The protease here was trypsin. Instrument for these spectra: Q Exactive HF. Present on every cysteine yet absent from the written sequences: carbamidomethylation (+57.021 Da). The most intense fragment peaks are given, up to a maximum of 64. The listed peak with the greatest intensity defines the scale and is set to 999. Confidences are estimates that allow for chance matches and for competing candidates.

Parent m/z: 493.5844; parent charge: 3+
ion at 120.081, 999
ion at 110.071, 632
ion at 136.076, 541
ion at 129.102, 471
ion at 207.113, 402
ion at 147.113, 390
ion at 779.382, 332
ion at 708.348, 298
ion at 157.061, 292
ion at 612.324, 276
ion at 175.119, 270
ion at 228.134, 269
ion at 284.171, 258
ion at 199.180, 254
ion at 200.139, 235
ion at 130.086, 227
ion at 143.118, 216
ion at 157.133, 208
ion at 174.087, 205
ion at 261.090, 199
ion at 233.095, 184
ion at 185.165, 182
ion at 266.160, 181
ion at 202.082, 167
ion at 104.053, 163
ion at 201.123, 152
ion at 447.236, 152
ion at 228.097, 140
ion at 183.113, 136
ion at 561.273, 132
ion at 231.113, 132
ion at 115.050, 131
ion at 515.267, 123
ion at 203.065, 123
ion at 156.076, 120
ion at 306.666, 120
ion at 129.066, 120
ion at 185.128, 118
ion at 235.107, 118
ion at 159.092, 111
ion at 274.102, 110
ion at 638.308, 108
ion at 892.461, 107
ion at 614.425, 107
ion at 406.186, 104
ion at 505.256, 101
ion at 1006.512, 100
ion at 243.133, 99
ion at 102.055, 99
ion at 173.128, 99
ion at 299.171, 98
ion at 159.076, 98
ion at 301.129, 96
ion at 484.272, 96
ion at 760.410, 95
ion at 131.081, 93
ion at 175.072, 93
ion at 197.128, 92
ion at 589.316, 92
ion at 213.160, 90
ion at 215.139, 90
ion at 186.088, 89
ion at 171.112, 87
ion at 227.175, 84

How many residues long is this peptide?
13 amino acid residues.

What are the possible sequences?
NSSALNLAFNYHK, firm

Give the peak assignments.
110.071 imm H | 120.081 imm F | 129.102 y1-H2O | 130.086 y1-NH3 | 136.076 imm Y | 147.113 y1 | 174.087 a2 | 202.082 b2 | 266.160 y2-H2O | 284.171 y2 | 299.171 int(ALN) | 447.236 y3 | 561.273 y4 | 708.348 y5 | 779.382 y6 | 892.461 y7 | 1006.512 y8

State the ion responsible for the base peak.
The ion observed at m/z 120.081 is imm F. It represents the immonium ion of phenylalanine.

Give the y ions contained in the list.
y1, y2, y3, y4, y5, y6, y7 and y8.

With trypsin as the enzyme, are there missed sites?
No site was missed.

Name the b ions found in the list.
b2.